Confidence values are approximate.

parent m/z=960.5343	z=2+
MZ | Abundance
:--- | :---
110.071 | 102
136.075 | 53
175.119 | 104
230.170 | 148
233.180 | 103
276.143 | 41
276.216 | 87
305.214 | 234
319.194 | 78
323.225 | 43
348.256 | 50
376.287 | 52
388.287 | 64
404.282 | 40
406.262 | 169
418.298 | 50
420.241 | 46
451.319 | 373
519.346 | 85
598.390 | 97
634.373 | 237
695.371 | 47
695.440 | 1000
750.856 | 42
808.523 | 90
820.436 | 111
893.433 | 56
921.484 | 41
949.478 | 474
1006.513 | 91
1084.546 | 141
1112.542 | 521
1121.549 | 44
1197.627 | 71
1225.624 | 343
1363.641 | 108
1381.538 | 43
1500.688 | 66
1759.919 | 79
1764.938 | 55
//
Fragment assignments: [(136.075, "imm Y"), (305.214, "intact tag"), (406.262, "b1"), (451.319, "y1"), (519.346, "b2"), (598.390, "y2"), (634.373, "b3"), (695.440, "y3"), (808.523, "y4"), (820.436, "b5"), (921.484, "a6"), (949.478, "b6"), (1084.546, "a7"), (1112.542, "b7"), (1197.627, "a8"), (1225.624, "b8")]
Matches:
#1 [TMTpro]-TIDGEEYIPFK[TMTpro] | 99%
Calculated monoisotopic mass: 1919.0537 Da
Mass error: +0.2 ppm
Cleavages seen: 9 of 10
Source protein: Glutathione peroxidase 3 (Gpx3, P46412)
Position in protein: 47-57
Organism: Mus musculus
Cleavage: one end was not made by the enzyme
Order taken from the database: G4-E5

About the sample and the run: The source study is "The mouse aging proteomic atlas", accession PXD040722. Sampled organism(s): Mus musculus. The enzyme used for digestion was trypsin. The instrument was Orbitrap Fusion Lumos.